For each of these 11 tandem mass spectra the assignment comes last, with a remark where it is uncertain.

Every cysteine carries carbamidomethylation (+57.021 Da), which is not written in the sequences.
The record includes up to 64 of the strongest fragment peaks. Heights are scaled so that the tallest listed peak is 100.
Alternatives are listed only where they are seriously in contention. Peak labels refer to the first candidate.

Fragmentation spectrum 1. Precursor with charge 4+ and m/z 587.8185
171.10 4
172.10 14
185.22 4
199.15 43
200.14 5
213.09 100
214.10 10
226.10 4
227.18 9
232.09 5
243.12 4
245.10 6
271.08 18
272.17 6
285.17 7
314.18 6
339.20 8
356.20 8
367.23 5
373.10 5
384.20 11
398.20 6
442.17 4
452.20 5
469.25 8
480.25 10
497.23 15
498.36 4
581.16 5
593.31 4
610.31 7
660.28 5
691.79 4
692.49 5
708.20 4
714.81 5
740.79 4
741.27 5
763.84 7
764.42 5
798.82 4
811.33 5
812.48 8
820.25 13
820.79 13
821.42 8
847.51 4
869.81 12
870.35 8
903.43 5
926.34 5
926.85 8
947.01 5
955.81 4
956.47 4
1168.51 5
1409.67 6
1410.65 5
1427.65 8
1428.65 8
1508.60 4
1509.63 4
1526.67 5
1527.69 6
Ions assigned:
- 213.09: y2 +PP
- 314.18: y3 +T
- 820.79: y14++
- 869.81: y15++ +V
- 227.18: b2 +LL
- 398.20: b4 +GN
- 497.23: b5 +V
- 610.31: b6 +L
- 811.33: y14-H2O++
- 480.25: b5-NH3
- 593.31: b6-NH3
- 692.49: b7-NH3
- 199.15: a2
- 469.25: a5
- 498.36: b5 iso1
Best match: LLGNVLVCVLAHHFGKEFTPP
Confidence: 0.90
Other candidates: none found
Theoretical neutral mass: 2347.2511 Da | Bond coverage: 7 of 20 | Precursor neutral mass: 2347.245 Da | Order not shown by the fragments: G3-N4, C8-F18

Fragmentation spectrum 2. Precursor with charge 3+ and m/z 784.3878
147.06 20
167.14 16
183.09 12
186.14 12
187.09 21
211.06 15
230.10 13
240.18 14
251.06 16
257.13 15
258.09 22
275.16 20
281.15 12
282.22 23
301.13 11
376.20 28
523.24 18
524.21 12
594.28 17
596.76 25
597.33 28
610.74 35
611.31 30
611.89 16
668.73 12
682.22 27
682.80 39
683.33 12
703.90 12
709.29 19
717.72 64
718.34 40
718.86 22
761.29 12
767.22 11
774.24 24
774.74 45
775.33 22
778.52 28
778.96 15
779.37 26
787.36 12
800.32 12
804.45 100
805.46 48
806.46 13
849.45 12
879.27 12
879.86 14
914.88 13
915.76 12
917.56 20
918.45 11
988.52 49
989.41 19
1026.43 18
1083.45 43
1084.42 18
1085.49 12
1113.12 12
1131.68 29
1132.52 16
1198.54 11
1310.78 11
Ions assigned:
- 147.06: y1 +K
- 275.16: y2 +Q
- 376.20: y3 +T
- 523.24: y4 +F
- 594.28: y5 +A
- 804.45: y7 +PL
- 917.56: y8 +L
- 988.52: y9 +A
- 1131.68: y10 +E(+14.02)
- 186.14: b2 +KG
- 301.13: b3 +D
- 1026.43: b9
- 610.74: b11++ +GH
- 682.22: b12++ +E(+14.02)
- 717.72: b13++ +A
- 774.74: b14++ +L
- 879.86: b16++ +PL
- 914.88: b17++ +A
- 257.13: y2-H2O
- 258.09: y2-NH3
- 703.90: y13-H2O++
- 849.45: y15-H2O++
- 1083.45: b10 or y19++
- 805.46: y7 iso1
- 918.45: y8 iso1
- 989.41: y9 iso1
- 1132.52: y10 iso1
Best match: KGDTFSCMVGHE(+14.02)ALPLAFTQK
Confidence: 0.90
Other candidates: none found
Theoretical neutral mass: 2350.1450 Da | Bond coverage: 12 of 20 | Precursor neutral mass: 2350.142 Da | Order not shown by the fragments: K1-G2, T4-V9, G10-H11, P15-L16

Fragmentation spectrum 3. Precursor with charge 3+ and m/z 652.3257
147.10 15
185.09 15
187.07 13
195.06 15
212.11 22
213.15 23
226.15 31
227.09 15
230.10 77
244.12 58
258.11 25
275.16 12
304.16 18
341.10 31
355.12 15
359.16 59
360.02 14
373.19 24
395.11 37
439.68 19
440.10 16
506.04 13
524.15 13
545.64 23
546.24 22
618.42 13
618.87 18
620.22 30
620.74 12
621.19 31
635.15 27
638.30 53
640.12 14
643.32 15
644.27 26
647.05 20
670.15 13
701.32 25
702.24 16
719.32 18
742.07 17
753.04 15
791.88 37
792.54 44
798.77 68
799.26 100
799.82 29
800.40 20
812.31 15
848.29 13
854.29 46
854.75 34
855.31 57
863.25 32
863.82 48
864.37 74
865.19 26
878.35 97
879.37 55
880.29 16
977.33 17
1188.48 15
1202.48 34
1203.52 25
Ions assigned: no ion series assigned
Best match: no peptide assigned
Precursor neutral mass: 1953.955 Da

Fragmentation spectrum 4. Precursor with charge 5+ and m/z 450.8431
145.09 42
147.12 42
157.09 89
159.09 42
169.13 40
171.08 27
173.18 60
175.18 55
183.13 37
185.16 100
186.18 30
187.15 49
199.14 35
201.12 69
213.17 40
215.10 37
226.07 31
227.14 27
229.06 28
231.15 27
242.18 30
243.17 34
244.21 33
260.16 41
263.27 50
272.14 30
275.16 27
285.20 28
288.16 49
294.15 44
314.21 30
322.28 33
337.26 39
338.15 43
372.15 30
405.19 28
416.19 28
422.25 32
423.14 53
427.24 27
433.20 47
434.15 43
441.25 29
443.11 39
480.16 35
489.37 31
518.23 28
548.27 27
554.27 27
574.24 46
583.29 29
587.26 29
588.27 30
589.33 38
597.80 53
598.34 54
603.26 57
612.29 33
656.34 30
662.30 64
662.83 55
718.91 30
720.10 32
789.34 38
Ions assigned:
- 147.12: y1 +K
- 260.16: y2 +L
- 583.29: y4 +WH
- 548.27: y8++
- 598.34: y9++ +V
- 662.30: y10++ +E
- 718.91: y11++ +L
- 185.16: b2 +AL
- 314.21: b3 +E
- 443.11: b4 +E
- 157.09: a2
- 159.09: imm. W
Best match: ALEEANADLEVKIRDWHLK
Confidence: 0.90
Other candidates: none found
Theoretical neutral mass: 2249.1804 Da | Bond coverage: 10 of 18 | Precursor neutral mass: 2249.179 Da | Order not shown by the fragments: A1-L2, A5-D8, K12-D15, W16-H17

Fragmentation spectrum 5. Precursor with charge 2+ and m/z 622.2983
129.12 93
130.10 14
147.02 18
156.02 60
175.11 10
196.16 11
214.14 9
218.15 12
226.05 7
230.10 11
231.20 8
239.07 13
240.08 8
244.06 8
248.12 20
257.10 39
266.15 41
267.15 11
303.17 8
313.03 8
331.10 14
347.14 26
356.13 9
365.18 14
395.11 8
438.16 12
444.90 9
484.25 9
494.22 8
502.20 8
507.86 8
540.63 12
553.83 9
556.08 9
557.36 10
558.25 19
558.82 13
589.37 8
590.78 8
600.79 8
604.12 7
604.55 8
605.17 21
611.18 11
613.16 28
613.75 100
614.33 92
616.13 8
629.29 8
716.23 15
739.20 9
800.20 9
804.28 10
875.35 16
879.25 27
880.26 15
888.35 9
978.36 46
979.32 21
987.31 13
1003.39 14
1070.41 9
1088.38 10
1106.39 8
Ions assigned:
- 156.02: y1 +H
- 257.10: y2 +T
- 356.13: y3 +V
- 716.23: y6 +ACE
- 879.25: y7 +Y
- 978.36: y8 +V
- 1106.39: y9 +K
- 553.83: y9++
- 266.15: b2 +HK
- 365.18: b3 +V
- 888.35: b7
- 987.31: b8 +V
- 494.22: b8++
- 1088.38: b9 +T
- 239.07: y2-H2O
- 248.12: b2-H2O
- 347.14: b3-H2O
- 1070.41: b9-H2O
- 613.16: parent-H2O++
- 880.26: y7 iso1
- 979.32: y8 iso1
Best match: HKVYACEVTH
Confidence: 0.99
Other candidates: none found
Theoretical neutral mass: 1242.5815 Da | Bond coverage: 7 of 9 | Precursor neutral mass: 1242.582 Da | Order not shown by the fragments: A5-E7

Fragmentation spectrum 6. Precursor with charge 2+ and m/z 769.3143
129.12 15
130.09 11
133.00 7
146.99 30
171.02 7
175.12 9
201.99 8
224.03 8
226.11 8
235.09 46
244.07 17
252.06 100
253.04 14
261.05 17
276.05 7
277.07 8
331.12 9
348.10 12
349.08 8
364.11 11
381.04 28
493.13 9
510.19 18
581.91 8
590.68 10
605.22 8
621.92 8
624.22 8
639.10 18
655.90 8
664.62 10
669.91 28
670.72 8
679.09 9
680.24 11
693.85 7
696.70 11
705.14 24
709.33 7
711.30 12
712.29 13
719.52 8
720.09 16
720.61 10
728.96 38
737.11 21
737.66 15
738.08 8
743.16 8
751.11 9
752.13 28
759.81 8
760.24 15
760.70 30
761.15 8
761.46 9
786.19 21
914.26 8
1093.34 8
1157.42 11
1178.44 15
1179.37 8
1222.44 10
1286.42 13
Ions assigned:
- 146.99: y1 +Q
- 261.05: y2 +N
- 348.10: y3 +S
- 624.22: y5 +EF
- 1157.42: y9
- 1286.42: y10 +E
- 712.29: y11++ +H
- 252.06: b2 +NH
- 381.04: b3 +E
- 510.19: b4 +E
- 639.10: b5 +E
- 786.19: b6 +M(+15.99)
- 914.26: b7 +K
- 244.07: y2-NH3
- 331.12: y3-NH3
- 235.09: b2-NH3
- 364.11: b3-NH3
- 493.13: b4-NH3
- 224.03: a2
- 760.24: parent-H2O++
Best match: NHEEEM(+15.99)KEFSNQ
Confidence: 0.99
Other candidates: none found
Theoretical neutral mass: 1536.6151 Da | Bond coverage: 10 of 11 | Precursor neutral mass: 1536.614 Da | Order not shown by the fragments: E8-F9

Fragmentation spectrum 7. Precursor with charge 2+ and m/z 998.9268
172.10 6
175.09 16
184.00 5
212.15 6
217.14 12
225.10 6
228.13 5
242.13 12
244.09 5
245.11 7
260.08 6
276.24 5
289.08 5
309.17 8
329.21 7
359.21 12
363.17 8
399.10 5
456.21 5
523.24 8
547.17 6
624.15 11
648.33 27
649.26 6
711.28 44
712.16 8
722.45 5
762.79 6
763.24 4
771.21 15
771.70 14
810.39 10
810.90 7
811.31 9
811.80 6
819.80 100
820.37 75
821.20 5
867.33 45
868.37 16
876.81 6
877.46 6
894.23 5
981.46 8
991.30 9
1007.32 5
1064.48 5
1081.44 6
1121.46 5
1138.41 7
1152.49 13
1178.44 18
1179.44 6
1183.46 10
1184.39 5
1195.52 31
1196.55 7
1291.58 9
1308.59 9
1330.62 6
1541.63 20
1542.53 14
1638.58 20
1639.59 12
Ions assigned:
- 175.09: y1 +R
- 648.33: y5
- 763.24: y6 +D
- 1183.46: y9 +CEM
- 1330.62: y10 +F
- 1541.63: y12 +PN
- 771.21: y12++
- 1638.58: y13 +P
- 819.80: y13++
- 876.81: y14++ +N
- 245.11: b2 +ML
- 359.21: b3 +N
- 456.21: b4 +P
- 810.90: y13-H2O++
- 228.13: b2-NH3
- 217.14: a2
- 1184.39: y9 iso1
- 1542.53: y12 iso1
- 1639.59: y13 iso1
Best match: MLNPPNFCEMDGQCKR
Confidence: 0.99
Other candidates: none found
Theoretical neutral mass: 1995.8423 Da | Bond coverage: 8 of 15 | Precursor neutral mass: 1995.839 Da | Order not shown by the fragments: M1-L2, P5-N6, C8-M10, G12-K15

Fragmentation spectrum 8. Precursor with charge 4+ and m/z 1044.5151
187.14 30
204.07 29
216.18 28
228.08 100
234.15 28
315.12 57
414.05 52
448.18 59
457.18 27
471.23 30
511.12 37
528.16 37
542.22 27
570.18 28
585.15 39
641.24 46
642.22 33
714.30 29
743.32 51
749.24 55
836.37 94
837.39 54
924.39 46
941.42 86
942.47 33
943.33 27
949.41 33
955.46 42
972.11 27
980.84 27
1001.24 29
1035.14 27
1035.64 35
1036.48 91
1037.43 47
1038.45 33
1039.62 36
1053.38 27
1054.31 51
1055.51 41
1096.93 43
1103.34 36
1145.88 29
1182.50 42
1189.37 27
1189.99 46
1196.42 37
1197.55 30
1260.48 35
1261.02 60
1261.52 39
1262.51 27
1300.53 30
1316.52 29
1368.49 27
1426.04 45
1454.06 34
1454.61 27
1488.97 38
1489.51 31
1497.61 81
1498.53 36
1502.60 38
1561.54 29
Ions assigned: no ion series assigned
Best match: none found
Precursor neutral mass: 4174.031 Da

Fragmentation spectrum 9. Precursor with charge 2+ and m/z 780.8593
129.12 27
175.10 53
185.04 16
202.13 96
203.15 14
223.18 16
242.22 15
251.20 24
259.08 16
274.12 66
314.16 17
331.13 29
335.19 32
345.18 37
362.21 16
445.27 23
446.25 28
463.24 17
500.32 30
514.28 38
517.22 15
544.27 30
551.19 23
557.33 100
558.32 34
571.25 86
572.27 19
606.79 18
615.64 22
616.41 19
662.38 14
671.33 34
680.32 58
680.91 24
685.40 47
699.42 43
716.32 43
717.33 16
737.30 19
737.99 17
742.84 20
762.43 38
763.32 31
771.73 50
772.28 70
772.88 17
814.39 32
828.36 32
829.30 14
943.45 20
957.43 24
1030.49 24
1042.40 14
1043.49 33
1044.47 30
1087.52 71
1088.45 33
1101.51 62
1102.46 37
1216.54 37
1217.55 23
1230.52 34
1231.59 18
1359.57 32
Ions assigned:
- 175.10: y1 +R
- 274.12: y2 +V
- 514.28: y4 +PE(+14.02)
- 571.25: y5 +G
- 699.42: y6 +K
- 828.36: y7 +E
- 957.43: y8 +E
- 1044.47: y9 +S
- 1101.51: y10 +G
- 551.19: y10++
- 1230.52: y11 +E
- 1359.57: y12 +E
- 680.32: y12++
- 737.30: y13++ +N
- 202.13: b2 +SN
- 331.13: b3 +E
- 517.22: b5 +EG
- 606.79: y11-H2O++
- 185.04: b2-NH3
- 314.16: b3-NH3
- 772.28: parent-H2O++
- 572.27: y5 iso1
- 829.30: y7 iso1
- 1102.46: y10 iso1
- 1231.59: y11 iso1
Best match: SNEEGSEEKGPE(+14.02)VR
Confidence: 0.35
Other candidates: SNEE(+14.02)GSEEKGPEVR (0.20); SNEEGSEE(+14.02)KGPEVR (0.15); SNEEGSE(+14.02)EKGPEVR (0.15)
Precursor neutral mass: 1559.704 Da

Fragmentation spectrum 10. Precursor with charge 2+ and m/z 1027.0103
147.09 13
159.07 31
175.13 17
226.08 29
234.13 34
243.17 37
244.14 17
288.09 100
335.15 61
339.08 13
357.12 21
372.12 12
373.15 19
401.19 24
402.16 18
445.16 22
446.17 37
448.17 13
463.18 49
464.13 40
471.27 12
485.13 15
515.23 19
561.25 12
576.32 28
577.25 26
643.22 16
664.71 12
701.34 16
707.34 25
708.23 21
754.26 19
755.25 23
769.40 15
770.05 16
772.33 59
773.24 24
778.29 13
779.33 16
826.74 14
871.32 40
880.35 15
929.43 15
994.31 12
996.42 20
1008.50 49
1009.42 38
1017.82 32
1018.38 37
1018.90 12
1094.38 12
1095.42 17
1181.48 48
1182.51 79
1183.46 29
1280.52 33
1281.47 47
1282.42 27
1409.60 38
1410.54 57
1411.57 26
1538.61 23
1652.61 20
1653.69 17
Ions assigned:
- 147.09: y1 +K
- 234.13: y2 +S
- 335.15: y3 +T
- 463.18: y4 +Q
- 576.32: y5 +I
- 707.34: y6 +M
- 778.29: y7 +A
- 994.31: y9 +N(+0.98)T
- 1095.42: y10 +T
- 1182.51: y11 +S
- 1281.47: y12 +V
- 1410.54: y13 +E
- 1538.61: y14 +K
- 770.05: y14++
- 159.07: b2 +SA
- 288.09: b3 +E
- 401.19: b4 +L
- 515.23: b5 +N
- 643.22: b6 +K
- 772.33: b7 +E
- 871.32: b8 +V
- 445.16: y4-H2O
- 446.17: y4-NH3
- 754.26: b7-H2O
- 755.25: b7-NH3
- 373.15: a4
- 1018.38: parent-H2O++
- 773.24: b7 iso1
- 1183.46: y11 iso1
- 1282.42: y12 iso1
- 1411.57: y13 iso1
Best match: SAELNKEVSTN(+0.98)TAMIQTSK
Confidence: 0.40
Other candidates: SAELNKEVSTNTAMIQ(+0.98)TSK (0.35)
Precursor neutral mass: 2052.006 Da

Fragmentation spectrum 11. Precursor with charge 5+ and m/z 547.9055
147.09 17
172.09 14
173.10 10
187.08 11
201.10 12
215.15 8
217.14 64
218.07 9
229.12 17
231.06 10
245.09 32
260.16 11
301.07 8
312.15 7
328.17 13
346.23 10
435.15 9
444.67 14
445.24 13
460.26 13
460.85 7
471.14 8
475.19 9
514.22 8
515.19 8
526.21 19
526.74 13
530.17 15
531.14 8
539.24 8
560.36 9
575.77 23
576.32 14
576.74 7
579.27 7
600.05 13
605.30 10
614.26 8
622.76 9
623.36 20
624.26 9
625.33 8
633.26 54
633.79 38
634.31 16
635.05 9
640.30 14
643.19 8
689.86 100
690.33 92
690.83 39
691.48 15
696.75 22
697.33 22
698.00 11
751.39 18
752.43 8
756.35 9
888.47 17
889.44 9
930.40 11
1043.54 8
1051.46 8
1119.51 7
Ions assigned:
- 147.09: y1 +K
- 260.16: y2 +I
- 187.08: y3++ +L
- 460.26: y4 +S
- 623.36: y5 +Y
- 312.15: y5++
- 751.39: y6 +K
- 888.47: y7 +H
- 1051.46: y8 +Y
- 526.21: y8++
- 575.77: y9++ +V
- 633.26: y10++ +D
- 689.86: y11++ +I
- 245.09: b2 +ML
- 346.23: b3 +T
- 475.19: b4 +E
- 930.40: b8
- 1043.54: b9 +L
- 579.27: b10++ +N
- 622.76: b11++ +S
- 605.30: y5-H2O
- 328.17: b3-H2O
- 217.14: a2
- 624.26: y5 iso1
- 752.43: y6 iso1
- 889.44: y7 iso1
Best match: MLTELE(+14.02)KALNSIIDVYHKYSLIK
Confidence: 0.40
Other candidates: MLTE(+14.02)LEKALNSIIDVYHKYSLIK (0.40); MLTELEK(+14.02)ALNSIIDVYHKYSLIK (0.05)
Precursor neutral mass: 2734.491 Da

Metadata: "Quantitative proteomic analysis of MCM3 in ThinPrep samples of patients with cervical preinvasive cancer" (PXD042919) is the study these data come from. Sample origin: Homo sapiens. Pilot clinical proteomics study testing whether proteins measured in residual ThinPrep cervical cytology samples (notably MCM3 and EVPL) can discriminate women with no lesion (NILM), ASC-US and low-grade lesion or worse (≥LSIL). These runs are the label-free DDA shotgun analyses of individual patient ThinPrep samples, measured in monthly batches on two Orbitrap instruments; targeted PRM was used for quantification. Proteins were proteolysed with trypsin. Expect fragment mass errors of up to 0.5 m/z.